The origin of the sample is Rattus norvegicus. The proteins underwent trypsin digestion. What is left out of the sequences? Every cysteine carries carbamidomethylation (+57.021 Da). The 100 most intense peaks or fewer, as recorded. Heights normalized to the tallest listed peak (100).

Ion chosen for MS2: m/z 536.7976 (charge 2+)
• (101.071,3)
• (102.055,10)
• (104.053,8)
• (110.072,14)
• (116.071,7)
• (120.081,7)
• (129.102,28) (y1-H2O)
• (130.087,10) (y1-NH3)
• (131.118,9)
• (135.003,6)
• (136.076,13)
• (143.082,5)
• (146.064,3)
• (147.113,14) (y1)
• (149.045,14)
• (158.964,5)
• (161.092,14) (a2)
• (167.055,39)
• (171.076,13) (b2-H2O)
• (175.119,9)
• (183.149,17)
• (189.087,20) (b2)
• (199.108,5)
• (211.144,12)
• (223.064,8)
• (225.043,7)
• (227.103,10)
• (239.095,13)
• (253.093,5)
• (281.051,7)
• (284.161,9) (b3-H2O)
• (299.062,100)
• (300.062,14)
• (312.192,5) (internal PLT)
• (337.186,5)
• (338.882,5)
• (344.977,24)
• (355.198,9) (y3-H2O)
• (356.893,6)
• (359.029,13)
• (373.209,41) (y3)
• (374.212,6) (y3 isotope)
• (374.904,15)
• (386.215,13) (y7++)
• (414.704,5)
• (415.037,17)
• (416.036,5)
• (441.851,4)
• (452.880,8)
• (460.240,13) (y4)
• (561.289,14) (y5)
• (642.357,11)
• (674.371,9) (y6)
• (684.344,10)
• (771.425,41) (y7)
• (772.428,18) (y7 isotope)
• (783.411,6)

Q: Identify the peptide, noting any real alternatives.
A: TSIPLTSPQ(+0.98)K
Probability correct: 0.98

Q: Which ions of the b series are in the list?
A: b2.

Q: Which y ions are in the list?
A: y1, y3, y4, y5, y6 and y7.

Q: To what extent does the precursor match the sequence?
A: Compared with the calculated m/z (536.7979), the error amounts to -0.5 ppm.

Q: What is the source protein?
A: Ganglioside GM2 activator (Gm2a, A0A8I6A5G9), residues 98 to 107.